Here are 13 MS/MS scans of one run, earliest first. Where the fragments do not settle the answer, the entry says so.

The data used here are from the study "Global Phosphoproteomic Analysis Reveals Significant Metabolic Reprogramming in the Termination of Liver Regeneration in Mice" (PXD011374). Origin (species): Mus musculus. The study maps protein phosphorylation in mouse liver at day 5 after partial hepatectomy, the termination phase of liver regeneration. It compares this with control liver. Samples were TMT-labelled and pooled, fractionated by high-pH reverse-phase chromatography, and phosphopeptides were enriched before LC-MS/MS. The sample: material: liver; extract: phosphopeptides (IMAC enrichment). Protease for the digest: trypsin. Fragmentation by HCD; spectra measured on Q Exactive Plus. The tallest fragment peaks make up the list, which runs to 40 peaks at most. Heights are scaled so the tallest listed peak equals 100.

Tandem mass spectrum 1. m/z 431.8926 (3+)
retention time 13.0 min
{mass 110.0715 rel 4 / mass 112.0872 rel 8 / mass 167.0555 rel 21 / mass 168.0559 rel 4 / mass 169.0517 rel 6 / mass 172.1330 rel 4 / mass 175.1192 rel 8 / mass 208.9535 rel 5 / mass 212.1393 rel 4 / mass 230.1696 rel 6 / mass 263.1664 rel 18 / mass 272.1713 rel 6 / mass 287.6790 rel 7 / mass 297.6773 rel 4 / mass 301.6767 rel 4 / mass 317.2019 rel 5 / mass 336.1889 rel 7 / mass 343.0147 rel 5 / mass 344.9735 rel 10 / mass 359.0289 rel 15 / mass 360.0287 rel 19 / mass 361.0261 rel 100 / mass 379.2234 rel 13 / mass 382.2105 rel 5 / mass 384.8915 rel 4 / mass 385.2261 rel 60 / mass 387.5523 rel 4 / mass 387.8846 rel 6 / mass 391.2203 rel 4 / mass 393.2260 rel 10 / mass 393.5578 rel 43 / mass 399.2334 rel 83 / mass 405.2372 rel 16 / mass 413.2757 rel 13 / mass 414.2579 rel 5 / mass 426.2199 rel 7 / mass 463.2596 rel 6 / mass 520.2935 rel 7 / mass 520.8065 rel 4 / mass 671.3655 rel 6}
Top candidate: (tmt)-RSES(ph)PRPR (0.98)
Monoisotopic mass: 1292.6553 Da | Matched intensity: 28%
Annotation: {"175.1192": "y1", "272.1713": "y2", "263.1664": "y4^2", "301.6767": "b3^2", "297.6773": "y5-98^2", "671.3655": "b4-98", "336.1889": "b4-98^2", "399.2334": "precursor-98^3", "426.2199": "precursor-17^3", "112.0872": "immonium R-17", "230.1696": "whole tag"}

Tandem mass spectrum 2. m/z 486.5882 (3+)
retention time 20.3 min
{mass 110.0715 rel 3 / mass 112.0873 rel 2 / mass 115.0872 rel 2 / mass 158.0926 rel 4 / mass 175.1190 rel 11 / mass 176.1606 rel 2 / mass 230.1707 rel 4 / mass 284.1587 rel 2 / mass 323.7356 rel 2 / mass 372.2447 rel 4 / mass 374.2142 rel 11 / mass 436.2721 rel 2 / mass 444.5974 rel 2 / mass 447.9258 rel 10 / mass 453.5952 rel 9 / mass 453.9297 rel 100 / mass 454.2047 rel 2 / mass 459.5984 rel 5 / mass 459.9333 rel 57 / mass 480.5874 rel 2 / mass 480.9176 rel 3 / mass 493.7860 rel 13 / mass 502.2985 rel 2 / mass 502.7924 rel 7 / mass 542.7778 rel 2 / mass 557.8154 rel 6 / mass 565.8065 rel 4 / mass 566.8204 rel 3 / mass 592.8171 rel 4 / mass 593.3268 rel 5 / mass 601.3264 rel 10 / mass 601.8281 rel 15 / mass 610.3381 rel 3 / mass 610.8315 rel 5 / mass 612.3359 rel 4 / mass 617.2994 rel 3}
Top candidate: (tmt)-SK(tmt)S(ph)QDQAR (0.55); else (tmt)-S(ph)K(tmt)SQDQAR (0.45)
The site of the modification is ambiguous.
Annotation (top candidate): {"175.1190": "y1", "374.2142": "y3", "617.2994": "y5", "542.7778": "b5^2", "158.0926": "y1-17", "372.2447": "b3-98^2", "436.2721": "b4-98^2", "493.7860": "b5-98^2", "557.8154": "b6-98^2", "593.3268": "b7-98^2", "453.9297": "precursor-98^3", "480.5874": "precursor-18^3", "480.9176": "precursor-17^3", "112.0873": "immonium R-17", "230.1707": "whole tag"}

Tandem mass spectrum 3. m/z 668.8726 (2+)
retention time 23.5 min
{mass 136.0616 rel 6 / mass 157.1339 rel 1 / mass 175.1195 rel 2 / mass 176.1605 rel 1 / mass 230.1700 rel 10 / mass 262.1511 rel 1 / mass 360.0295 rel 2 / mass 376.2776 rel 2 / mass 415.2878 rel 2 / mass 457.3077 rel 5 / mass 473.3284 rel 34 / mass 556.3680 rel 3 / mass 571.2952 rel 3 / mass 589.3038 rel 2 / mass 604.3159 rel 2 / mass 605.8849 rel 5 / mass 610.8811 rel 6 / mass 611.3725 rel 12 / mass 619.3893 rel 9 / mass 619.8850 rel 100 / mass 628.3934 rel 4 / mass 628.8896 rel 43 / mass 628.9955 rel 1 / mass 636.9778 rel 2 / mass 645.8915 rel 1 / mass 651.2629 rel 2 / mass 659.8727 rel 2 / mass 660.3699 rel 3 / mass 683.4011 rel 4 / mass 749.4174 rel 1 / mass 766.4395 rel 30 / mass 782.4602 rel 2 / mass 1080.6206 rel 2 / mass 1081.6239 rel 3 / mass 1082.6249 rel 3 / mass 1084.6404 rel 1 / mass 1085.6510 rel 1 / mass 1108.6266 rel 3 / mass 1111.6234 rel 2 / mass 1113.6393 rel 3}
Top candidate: (tmt)-ARPET(ph)PK(tmt) (0.98)
Monoisotopic mass: 1335.7317 Da | Matched intensity: 60%
Annotation: {"376.2776": "y1", "473.3284": "y2", "457.3077": "b2", "683.4011": "b4", "556.3680": "y3-98", "782.4602": "y5-98", "766.4395": "b5-98", "619.8850": "precursor-98^2", "659.8727": "precursor-18^2", "660.3699": "precursor-17^2", "230.1700": "whole tag"}

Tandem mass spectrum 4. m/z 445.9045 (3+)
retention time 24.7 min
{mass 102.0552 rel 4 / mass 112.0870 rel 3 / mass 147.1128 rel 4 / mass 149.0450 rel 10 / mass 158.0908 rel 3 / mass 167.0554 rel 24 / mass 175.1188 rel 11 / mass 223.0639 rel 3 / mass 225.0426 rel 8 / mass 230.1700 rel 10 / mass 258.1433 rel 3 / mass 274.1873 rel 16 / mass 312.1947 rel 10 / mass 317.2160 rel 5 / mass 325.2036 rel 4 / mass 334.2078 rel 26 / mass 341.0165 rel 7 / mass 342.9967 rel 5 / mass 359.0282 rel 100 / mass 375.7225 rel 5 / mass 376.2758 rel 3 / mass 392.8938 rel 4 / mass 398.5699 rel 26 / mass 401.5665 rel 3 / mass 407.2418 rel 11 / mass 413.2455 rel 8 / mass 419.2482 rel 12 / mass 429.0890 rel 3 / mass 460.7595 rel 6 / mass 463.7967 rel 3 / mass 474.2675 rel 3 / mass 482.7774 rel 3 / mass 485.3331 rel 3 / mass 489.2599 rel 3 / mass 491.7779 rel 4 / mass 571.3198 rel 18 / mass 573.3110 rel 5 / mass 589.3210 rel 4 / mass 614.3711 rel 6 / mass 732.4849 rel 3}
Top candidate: (tmt)-RPTT(ph)PAEVR (0.90); else (tmt)-RPT(ph)TPAEVR (0.10)
The site of the modification is ambiguous.
Monoisotopic mass: 1334.6911 Da | Matched intensity: 27%
Annotation (top candidate): {"175.1188": "y1", "274.1873": "y2", "474.2675": "y4", "571.3198": "y5", "158.0908": "y1-17", "334.2078": "b4-98^2", "482.7774": "b7-98^2", "413.2455": "precursor-98^3", "102.0552": "immonium E", "112.0870": "immonium R-17", "230.1700": "whole tag"}

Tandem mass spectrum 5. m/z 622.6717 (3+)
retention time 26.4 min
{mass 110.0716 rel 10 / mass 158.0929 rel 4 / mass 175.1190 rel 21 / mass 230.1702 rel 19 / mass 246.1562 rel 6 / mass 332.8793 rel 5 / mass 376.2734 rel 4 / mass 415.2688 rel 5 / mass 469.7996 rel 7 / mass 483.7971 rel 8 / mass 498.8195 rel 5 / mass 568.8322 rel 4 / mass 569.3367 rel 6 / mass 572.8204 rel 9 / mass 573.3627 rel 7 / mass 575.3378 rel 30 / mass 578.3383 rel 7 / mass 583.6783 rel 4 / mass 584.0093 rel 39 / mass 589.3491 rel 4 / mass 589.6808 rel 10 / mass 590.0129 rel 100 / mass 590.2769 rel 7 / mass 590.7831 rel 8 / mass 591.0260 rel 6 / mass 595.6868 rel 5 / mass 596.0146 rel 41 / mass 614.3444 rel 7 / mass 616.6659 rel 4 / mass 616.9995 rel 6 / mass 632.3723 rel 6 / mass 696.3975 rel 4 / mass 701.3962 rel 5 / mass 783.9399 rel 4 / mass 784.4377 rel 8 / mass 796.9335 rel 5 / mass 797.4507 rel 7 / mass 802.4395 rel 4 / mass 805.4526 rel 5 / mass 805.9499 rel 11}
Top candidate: (tmt)-K(tmt)QNHTS(ph)SVSIAR (0.95)
Monoisotopic mass: 1864.9926 Da | Matched intensity: 44%
Annotation: {"175.1190": "y1", "246.1562": "y2", "632.3723": "y6", "415.2688": "b3^2", "483.7971": "b4^2", "158.0929": "y1-17", "701.3962": "y7-98", "802.4395": "y8-98", "568.8322": "b6-98^2", "590.0129": "precursor-98^3", "616.6659": "precursor-18^3", "616.9995": "precursor-17^3", "110.0716": "immonium H", "230.1702": "whole tag"}

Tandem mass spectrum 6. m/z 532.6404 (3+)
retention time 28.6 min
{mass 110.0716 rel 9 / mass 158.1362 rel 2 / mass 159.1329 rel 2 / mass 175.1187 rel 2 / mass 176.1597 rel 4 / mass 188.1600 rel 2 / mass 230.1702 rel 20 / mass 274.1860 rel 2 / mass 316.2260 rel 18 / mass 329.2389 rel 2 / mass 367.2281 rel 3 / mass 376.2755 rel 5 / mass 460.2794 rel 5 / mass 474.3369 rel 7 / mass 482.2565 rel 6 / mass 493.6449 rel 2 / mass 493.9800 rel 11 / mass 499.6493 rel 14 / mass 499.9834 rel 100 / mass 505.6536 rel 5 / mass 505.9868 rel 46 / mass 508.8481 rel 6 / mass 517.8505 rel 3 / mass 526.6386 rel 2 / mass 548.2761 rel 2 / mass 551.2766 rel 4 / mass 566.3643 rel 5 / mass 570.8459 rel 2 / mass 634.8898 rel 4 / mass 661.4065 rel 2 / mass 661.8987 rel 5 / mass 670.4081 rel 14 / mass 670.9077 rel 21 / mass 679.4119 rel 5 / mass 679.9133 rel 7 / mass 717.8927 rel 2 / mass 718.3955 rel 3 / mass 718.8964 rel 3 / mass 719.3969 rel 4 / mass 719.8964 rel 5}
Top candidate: (tmt)-HDS(ph)TLK(tmt)K(tmt) (0.90); else (tmt)-HDST(ph)LK(tmt)K(tmt) (0.05)
The site of the modification is ambiguous.
Monoisotopic mass: 1594.9052 Da | Matched intensity: 45%
Annotation (top candidate): {"376.2755": "y1", "474.3369": "y4^2", "367.2281": "b1", "482.2565": "b2", "508.8481": "y5-98^2", "566.3643": "y6-98^2", "551.2766": "b3-98", "499.9834": "precursor-98^3", "526.6386": "precursor-18^3", "110.0716": "immonium H", "230.1702": "whole tag"}

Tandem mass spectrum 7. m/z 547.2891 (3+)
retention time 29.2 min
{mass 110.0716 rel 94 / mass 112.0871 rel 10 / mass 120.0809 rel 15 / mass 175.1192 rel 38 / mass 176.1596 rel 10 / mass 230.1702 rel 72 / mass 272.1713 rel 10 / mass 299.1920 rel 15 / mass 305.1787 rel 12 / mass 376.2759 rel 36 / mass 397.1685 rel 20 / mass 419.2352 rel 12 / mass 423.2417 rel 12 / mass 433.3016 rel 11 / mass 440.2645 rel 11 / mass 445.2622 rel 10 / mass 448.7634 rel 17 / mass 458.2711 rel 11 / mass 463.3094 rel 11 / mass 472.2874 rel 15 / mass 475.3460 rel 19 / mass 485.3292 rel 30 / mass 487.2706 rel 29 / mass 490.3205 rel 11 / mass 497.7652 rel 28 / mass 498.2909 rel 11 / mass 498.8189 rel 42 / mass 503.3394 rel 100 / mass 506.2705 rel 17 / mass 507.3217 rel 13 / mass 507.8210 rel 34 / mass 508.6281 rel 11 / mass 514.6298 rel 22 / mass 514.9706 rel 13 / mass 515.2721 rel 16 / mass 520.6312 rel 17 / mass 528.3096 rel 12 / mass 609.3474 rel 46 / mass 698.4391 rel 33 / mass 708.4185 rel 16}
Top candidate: (tmt)-S(ph)STPLHVHTVPR (0.90); else (tmt)-SST(ph)PLHVHTVPR (0.05)
The site of the modification is ambiguous.
Monoisotopic mass: 1638.8446 Da | Matched intensity: 43%
Annotation (top candidate): {"175.1192": "y1", "272.1713": "y2", "472.2874": "y4", "609.3474": "y5", "305.1787": "y5^2", "708.4185": "y6", "423.2417": "y7^2", "528.3096": "y9^2", "397.1685": "b1", "487.2706": "b3-98", "514.6298": "precursor-98^3", "110.0716": "immonium H", "112.0871": "immonium R-17", "230.1702": "whole tag"}

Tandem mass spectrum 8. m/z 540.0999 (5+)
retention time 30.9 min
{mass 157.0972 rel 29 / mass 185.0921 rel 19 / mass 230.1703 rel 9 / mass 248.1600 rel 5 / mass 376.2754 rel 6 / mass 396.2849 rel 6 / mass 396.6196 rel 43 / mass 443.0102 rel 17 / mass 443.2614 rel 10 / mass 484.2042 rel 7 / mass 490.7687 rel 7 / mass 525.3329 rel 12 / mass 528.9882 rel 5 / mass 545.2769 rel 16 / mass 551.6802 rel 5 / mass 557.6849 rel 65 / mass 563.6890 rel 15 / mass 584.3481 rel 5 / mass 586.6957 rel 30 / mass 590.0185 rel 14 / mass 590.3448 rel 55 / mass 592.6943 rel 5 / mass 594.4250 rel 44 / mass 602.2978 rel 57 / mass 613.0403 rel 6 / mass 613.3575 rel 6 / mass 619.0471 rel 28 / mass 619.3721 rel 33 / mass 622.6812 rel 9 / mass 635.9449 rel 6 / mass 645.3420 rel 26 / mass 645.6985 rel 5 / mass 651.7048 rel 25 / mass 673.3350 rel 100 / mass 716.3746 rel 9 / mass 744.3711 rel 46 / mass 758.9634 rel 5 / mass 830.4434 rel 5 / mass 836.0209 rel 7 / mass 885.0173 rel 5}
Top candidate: (tmt)-AEDGAAPSPSSET(ph)PK(tmt)K(tmt)K(tmt) (0.80); else (tmt)-AEDGAAPSPS(ph)SETPK(tmt)K(tmt)K(tmt) (0.05); else (tmt)-AEDGAAPSPSS(ph)ETPK(tmt)K(tmt)K(tmt) (0.05)
The site of the modification is ambiguous.
Annotation (top candidate): {"376.2754": "y1", "594.4250": "y4^2", "396.6196": "y4^3", "885.0173": "y9^2", "590.3448": "y9^3", "651.7048": "y11^3", "545.2769": "b3", "602.2978": "b4", "673.3350": "b5", "744.3711": "b6", "635.9449": "y5-98^2", "836.0209": "y9-98^2", "645.3420": "a5", "716.3746": "a6", "157.0972": "internal PS-28", "185.0921": "internal PS", "230.1703": "whole tag"}

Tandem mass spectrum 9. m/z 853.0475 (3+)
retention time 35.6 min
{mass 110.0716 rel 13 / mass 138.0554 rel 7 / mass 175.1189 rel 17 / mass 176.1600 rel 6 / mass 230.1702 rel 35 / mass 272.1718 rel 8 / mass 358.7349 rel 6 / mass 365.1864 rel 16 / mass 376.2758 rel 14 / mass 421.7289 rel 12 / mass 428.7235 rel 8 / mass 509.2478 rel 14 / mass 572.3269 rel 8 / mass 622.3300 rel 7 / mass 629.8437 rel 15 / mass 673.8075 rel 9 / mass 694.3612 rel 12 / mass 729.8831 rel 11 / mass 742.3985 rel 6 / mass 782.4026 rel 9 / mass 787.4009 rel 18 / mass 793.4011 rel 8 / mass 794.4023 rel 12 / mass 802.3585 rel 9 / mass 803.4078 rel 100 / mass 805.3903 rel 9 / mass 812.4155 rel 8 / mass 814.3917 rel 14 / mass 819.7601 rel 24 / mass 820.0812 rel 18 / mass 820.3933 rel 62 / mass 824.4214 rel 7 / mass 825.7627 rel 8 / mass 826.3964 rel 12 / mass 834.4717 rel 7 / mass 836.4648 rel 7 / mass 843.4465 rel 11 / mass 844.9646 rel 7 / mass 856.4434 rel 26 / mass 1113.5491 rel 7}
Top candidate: (tmt)-C(cam)RNS(ph)IASC(cam)ADEQPHIGNYR (0.90)
Monoisotopic mass: 2556.1202 Da | Matched intensity: 39%
Annotation: {"175.1189": "y1", "509.2478": "y4", "622.3300": "y5", "856.4434": "y7", "428.7235": "y7^2", "1113.5491": "y9", "365.1864": "b4-98^2", "421.7289": "b5-98^2", "673.8075": "b10-98^2", "802.3585": "b12-98^2", "820.3933": "precursor-98^3", "110.0716": "immonium H", "230.1702": "whole tag"}

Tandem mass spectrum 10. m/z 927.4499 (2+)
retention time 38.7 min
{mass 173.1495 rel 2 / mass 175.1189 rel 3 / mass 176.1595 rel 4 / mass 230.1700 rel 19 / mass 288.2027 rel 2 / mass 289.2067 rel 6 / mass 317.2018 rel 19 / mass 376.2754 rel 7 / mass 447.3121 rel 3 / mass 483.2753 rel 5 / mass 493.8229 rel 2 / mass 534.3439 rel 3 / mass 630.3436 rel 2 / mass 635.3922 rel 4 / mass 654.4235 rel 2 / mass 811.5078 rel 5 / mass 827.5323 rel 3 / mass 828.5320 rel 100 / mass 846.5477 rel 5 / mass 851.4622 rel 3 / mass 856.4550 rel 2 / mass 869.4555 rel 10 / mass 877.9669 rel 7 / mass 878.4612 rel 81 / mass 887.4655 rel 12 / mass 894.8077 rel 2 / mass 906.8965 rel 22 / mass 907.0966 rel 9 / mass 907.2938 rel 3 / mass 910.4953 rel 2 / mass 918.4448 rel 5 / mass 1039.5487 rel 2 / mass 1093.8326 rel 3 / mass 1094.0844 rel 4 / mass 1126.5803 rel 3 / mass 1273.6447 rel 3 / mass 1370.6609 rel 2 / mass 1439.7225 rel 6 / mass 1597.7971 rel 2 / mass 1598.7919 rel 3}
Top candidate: (tmt)-SPS(ph)FSSTSETSAK(tmt) (0.98)
Monoisotopic mass: 1852.8861 Da | Matched intensity: 45%
Annotation: {"376.2754": "y1", "447.3121": "y2", "534.3439": "y3", "635.3922": "y4", "851.4622": "y6", "1039.5487": "y8", "1126.5803": "y9", "1273.6447": "y10", "317.2018": "b1", "1439.7225": "y12-98", "483.2753": "b3-98", "630.3436": "b4-98", "289.2067": "a1", "878.4612": "precursor-98^2", "918.4448": "precursor-18^2", "230.1700": "whole tag"}

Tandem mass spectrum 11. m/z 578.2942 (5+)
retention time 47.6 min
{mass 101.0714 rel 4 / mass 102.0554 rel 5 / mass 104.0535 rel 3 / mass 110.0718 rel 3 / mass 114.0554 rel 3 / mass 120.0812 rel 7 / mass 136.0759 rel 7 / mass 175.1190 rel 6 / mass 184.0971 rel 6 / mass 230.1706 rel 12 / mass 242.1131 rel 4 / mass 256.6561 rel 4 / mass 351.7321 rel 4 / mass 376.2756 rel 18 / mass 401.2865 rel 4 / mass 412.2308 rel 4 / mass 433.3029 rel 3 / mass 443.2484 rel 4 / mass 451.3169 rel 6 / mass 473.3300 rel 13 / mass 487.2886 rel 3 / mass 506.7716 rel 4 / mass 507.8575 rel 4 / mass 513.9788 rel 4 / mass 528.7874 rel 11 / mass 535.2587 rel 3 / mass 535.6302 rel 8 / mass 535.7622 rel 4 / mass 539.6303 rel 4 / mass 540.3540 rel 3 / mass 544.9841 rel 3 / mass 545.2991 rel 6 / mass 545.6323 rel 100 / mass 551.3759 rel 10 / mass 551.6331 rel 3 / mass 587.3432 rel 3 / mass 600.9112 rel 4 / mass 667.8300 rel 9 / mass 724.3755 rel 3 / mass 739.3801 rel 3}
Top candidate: (tmt)-SGS(ph)PSDNSGAEEMEVSLAK(tmt)PK(tmt) (0.60); else (tmt)-SGSPSDNS(ph)GAEEMEVSLAK(tmt)PK(tmt) (0.15); else (tmt)-SGSPS(ph)DNSGAEEMEVSLAK(tmt)PK(tmt) (0.10); else something unlisted (0.15)
The site of the modification is ambiguous.
Annotation (top candidate): {"376.2756": "y1", "473.3300": "y2", "451.3169": "y4^2", "507.8575": "y5^2", "551.3759": "y6^2", "600.9112": "y7^2", "443.2484": "b3-98", "102.0554": "immonium E", "104.0535": "immonium M", "230.1706": "whole tag"}

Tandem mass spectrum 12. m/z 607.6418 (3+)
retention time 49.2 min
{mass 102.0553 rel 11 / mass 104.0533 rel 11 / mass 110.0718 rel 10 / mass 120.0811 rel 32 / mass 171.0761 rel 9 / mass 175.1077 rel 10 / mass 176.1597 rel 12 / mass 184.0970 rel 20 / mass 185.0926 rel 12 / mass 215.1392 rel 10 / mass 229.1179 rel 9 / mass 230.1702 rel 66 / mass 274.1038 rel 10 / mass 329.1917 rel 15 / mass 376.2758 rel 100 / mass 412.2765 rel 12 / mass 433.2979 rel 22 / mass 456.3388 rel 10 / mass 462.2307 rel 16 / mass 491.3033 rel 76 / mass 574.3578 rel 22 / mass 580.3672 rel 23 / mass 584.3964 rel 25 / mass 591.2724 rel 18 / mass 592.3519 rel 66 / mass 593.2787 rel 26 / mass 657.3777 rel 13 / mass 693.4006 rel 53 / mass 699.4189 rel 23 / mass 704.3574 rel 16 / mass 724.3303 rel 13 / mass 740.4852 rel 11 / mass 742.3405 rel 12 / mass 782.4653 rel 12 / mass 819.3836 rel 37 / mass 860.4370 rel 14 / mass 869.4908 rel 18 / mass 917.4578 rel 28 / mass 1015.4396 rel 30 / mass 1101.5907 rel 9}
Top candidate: (tmt)-S(ph)ITMTDGLTTDK(tmt) (0.85); else (tmt)-SIT(ph)MTDGLTTDK(tmt) (0.15)
The site of the modification is ambiguous.
Monoisotopic mass: 1819.9044 Da | Matched intensity: 53%
Annotation (top candidate): {"376.2758": "y1", "491.3033": "y2", "592.3519": "y3", "693.4006": "y4", "742.3405": "b4", "1015.4396": "b7", "412.2765": "b2-98", "724.3303": "b4-18", "860.4370": "b6-98", "917.4578": "b7-98", "215.1392": "internal IT", "274.1038": "internal TDG", "104.0533": "immonium M", "230.1702": "whole tag"}

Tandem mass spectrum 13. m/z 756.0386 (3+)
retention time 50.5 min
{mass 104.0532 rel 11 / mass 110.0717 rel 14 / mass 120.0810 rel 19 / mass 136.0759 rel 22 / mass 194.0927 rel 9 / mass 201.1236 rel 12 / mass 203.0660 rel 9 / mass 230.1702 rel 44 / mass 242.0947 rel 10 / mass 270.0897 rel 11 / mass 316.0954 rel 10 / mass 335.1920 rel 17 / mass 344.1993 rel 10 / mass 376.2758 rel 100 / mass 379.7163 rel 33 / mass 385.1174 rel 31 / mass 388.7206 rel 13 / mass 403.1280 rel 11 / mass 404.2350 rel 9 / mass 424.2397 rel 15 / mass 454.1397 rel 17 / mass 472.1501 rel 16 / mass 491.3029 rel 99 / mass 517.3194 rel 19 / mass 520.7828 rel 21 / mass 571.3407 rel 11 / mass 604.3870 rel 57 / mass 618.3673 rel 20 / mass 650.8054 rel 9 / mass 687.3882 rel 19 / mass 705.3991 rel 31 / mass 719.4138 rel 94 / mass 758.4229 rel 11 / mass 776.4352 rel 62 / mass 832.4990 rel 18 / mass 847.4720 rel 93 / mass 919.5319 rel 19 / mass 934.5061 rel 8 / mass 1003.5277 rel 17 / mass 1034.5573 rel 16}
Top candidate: (tmt)-SSITSAASS(ph)MDSLDIDK(tmt) (0.95)
Monoisotopic mass: 2265.0853 Da | Matched intensity: 72%
Annotation: {"376.2758": "y1", "491.3029": "y2", "604.3870": "y3", "719.4138": "y4", "832.4990": "y5", "919.5319": "y6", "1034.5573": "y7", "404.2350": "b2", "517.3194": "b3", "618.3673": "b4", "705.3991": "b5", "776.4352": "b6", "847.4720": "b7", "934.5061": "b8", "687.3882": "b5-18", "758.4229": "b6-18", "1003.5277": "b9-98", "201.1236": "internal SI", "203.0660": "internal DS", "104.0532": "immonium M", "230.1702": "whole tag"}